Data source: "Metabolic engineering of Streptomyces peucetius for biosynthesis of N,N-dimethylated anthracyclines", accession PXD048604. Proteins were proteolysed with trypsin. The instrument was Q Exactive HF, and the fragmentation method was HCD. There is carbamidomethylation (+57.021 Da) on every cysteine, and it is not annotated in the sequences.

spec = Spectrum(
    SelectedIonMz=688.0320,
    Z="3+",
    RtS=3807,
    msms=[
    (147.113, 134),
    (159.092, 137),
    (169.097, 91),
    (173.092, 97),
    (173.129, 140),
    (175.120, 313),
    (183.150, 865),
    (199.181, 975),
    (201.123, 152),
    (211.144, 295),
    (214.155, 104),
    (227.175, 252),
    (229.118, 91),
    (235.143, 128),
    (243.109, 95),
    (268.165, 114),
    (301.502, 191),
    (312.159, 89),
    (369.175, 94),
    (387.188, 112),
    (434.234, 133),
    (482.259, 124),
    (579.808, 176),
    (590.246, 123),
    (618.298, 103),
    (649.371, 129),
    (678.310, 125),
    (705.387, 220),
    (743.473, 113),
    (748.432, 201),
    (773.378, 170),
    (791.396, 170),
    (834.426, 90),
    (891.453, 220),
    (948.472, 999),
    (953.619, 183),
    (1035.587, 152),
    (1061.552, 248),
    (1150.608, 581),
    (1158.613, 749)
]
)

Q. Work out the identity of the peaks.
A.
  175.12 y1 +R
  434.23 y4 +TAS
  705.39 y7 +GTL
  834.43 y8 +E
  891.45 y9 +G
  948.47 y10 +G
  1061.55 y11 +I
  1158.61 y12 +P
  579.81 y12 2+
  678.31 b6
  791.40 b7 +L
  590.25 b5-NH3
  773.38 b7-H2O
  268.17 int PIG
  387.19 int SLDA

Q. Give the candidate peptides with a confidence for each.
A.
* QYSLDALIPIGGEGTLTASR | 0.99

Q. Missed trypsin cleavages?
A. No.

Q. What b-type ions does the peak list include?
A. b6 and b7.